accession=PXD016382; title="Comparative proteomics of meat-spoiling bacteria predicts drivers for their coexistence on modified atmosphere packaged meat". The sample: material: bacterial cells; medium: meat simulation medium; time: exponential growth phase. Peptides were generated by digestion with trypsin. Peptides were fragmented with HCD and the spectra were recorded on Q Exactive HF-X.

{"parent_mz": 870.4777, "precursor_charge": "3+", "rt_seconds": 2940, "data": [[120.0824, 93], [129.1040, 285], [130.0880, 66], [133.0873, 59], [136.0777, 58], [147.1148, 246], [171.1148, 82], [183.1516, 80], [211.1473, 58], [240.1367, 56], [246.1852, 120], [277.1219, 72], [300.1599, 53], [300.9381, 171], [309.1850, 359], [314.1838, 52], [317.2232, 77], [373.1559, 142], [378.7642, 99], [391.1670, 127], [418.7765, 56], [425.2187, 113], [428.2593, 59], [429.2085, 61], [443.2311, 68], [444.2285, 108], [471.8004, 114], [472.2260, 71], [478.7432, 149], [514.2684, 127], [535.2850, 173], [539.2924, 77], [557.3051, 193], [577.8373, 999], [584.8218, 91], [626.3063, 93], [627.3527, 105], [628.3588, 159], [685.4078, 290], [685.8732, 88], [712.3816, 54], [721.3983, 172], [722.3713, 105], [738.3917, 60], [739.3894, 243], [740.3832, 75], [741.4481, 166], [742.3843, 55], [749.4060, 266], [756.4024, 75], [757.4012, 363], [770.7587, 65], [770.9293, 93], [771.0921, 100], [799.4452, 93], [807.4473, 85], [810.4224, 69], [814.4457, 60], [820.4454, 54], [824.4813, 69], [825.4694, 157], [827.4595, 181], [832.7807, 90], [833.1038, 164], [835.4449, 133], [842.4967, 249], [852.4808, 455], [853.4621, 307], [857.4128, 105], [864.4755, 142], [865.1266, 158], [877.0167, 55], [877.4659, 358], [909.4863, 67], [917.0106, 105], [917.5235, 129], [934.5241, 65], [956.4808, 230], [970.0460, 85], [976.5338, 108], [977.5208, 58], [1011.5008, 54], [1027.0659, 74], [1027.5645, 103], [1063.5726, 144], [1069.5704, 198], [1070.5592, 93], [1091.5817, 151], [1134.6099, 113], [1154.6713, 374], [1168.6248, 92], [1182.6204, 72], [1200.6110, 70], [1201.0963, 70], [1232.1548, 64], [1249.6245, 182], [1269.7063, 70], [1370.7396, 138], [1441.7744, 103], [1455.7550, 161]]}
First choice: LGEKENADVLVATDPDADRLGIAVK 99%
Formula: C112H189N31O40 | Calculated monoisotopic mass: 2608.3708 Da | Error: +15.5 ppm | Bonds covered: 19 of 24 | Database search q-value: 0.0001 | Protein: Phosphoglucomutase (RAK27_08770, A0AAW9K4Y3) | Position in protein: 292-316 | Organism: Carnobacterium maltaromaticum | Neutral mass: 2608.411 Da | Residues whose order the peaks leave open: P15-D16, A17-D18, R19-I22
Annotated peaks:
| m/z | ion |
|---|---|
| 129.1040 | y1-H2O |
| 130.0880 | y1-NH3 |
| 147.1148 | y1 |
| 171.1148 | b2 |
| 246.1852 | y2 |
| 300.1599 | b3 |
| 317.2232 | y3 |
| 378.7642 | y7++ |
| 428.2593 | b4 |
| 429.2085 | b8++ |
| 443.2311 | KENA internal |
| 471.8004 | y9++ |
| 478.7432 | b9++ |
| 535.2850 | b10++ |
| 539.2924 | b5-H2O |
| 557.3051 | b5 |
| 577.8373 | y11++ |
| 584.8218 | b11++ |
| 685.8732 | y13++ |
| 712.3816 | y14-H2O++ |
| 721.3983 | y14++ |
| 742.3843 | b7 |
| 770.7587 | y22+++ |
| 770.9293 | y15++ |
| 771.0921 | y22+++ isotope |
| 832.7807 | y24+++ |
| 857.4128 | b8 |
| 864.4755 | p-H2O+++ |
| 877.0167 | y17++ |
| 934.5241 | y18++ |
| 956.4808 | b9 |
| 970.0460 | y19++ |
| 1027.0659 | y20++ |
| 1027.5645 | y20++ isotope |
| 1069.5704 | b10 |
| 1091.5817 | y21++ |
| 1154.6713 | y11 |
| 1168.6248 | b11 |
| 1182.6204 | b23++ |
| 1232.1548 | b24++ |
| 1269.7063 | y12 |
| 1370.7396 | y13 |
| 1441.7744 | y14 |
| 1455.7550 | b14 |
Further peaks fit a co-eluting peptide: EFNVDASVGAPQVSYR (2+), giving b2 277.1219, b3 391.1670, y3 425.2187, y6 749.4060, y7 820.4454, y8 877.4659, y9 976.5338, y10 1063.5726, y11 1134.6099